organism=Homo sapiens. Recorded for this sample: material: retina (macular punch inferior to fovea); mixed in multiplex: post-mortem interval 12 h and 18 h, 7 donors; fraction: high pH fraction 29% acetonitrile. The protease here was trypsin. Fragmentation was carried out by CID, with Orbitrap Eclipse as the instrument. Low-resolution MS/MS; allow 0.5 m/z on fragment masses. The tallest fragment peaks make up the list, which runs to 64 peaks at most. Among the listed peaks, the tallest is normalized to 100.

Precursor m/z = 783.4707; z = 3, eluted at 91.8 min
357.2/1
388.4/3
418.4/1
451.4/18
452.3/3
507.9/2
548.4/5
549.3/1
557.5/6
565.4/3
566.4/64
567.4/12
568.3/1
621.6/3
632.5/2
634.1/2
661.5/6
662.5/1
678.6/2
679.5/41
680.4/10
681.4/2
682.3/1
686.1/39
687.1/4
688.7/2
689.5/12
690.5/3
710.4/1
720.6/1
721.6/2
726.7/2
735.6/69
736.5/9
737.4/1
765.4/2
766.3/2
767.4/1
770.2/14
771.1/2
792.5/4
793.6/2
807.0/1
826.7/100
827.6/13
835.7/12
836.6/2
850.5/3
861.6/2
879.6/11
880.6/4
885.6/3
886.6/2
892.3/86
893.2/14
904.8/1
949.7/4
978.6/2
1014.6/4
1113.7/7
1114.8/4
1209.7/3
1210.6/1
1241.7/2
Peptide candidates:
- (+304.21)-IASLPVEVQEVSLLDK(+304.21) | 99%
PTMs: a TMTpro tag on the N-terminus and a TMTpro tag on K16
Theoretical neutral mass: 2347.3860 Da
Precursor mass error: +1.8 ppm
Protein's organism: Homo sapiens
Order not shown by the fragments: I1-L4, P5-V6
Peak labels:
| m/z | ion |
|---|---|
| 451.4 | y1 |
| 452.3 | y1 13C |
| 557.5 | b8^2 |
| 566.4 | y2 |
| 567.4 | y2 13C |
| 621.6 | b9^2 |
| 679.5 | y3 |
| 680.4 | y3 13C |
| 686.1 | b10^2 |
| 689.5 | b4 |
| 690.5 | b4 13C |
| 735.6 | b11^2 |
| 770.2 | b12-H2O^2 |
| 792.5 | y4 |
| 793.6 | y4 13C |
| 826.7 | b13-H2O^2 |
| 835.7 | b13^2 |
| 879.6 | y5 |
| 880.6 | y5 13C |
| 885.6 | b6 |
| 886.6 | b6 13C |
| 892.3 | b14^2 |
| 949.7 | b15^2 |
| 1014.6 | b7 |
| 1113.7 | b8 |
| 1114.8 | b8 13C |
| 1241.7 | b9 |